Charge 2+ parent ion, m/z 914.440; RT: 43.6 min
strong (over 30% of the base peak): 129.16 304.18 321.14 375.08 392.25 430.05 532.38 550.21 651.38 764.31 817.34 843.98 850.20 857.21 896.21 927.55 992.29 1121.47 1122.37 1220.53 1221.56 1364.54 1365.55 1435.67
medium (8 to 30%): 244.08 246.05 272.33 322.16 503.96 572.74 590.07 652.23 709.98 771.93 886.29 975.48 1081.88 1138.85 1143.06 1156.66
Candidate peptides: {"FSSAAGSVENNLTSAASSK": 0.99}
Molecular formula: C75H122N22O31
Explained intensity: 45%
Cleavages seen: 10 of 18
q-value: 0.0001
Observed mass: 1826.865 Da
Labelled peaks:
y3 +SSK 321.14
y4 +A 392.25
y6 +SA 550.21
y7 +T 651.38
y8 +L 764.31
y10 +NN 992.29
y11 +E 1121.47
y12 +V 1220.53
y14 +GS 1364.54
y15 +A 1435.67
y10-NH3 975.48
b4-H2O 375.08
b7-H2O 590.07
y11 iso1 1122.37

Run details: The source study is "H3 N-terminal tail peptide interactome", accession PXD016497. The sample derives from Xenopus laevis. Experimental condition: material: egg extract; extract: biotinylated H3.3 N-terminal tail peptide pull-down, streptavidin beads. The digest was prepared with trypsin. Data were collected with HCD fragmentation on Orbitrap Fusion. Low-resolution MS/MS; allow 0.5 m/z on fragment masses.